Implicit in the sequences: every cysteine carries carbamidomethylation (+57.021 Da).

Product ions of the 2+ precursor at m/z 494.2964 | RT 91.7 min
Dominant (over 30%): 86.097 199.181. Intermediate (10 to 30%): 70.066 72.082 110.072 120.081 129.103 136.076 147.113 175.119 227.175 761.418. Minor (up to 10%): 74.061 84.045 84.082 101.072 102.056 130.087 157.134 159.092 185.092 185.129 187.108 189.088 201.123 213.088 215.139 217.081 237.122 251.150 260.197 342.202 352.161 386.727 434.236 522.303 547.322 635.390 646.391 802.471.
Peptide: LLDVITASR, confident
Modifications: none
Chemical formula: C43H78N12O14
Calculated monoisotopic mass: 986.5760 Da
Mass error: +2.2 ppm
Share of listed intensity explained: 52%
Backbone bonds with an ion: 5 of 8
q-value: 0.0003
Protein match: Signal recognition particle 14 kDa protein (CELE_F25G6.9, O16928)
Neutral mass: 986.578 Da
Matched peaks:
| m/z | ion |
|---|---|
| 86.097 | immonium L/I |
| 199.181 | a2 |
| 761.418 | y7 |
| 72.082 | immonium V |
| 175.119 | y1 |
| 227.175 | b2 |
| 342.202 | b3 |
| 547.322 | y5 |
| 434.236 | y4 |
| 646.391 | y6 |
| 215.139 | int(IT) |
| 74.061 | immonium T |

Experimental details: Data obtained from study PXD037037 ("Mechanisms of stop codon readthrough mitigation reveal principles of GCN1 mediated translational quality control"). The study covers Caenorhabditis elegans and Homo sapiens. The protease here was trypsin. Spectra were recorded on Q Exactive HF using HCD fragmentation.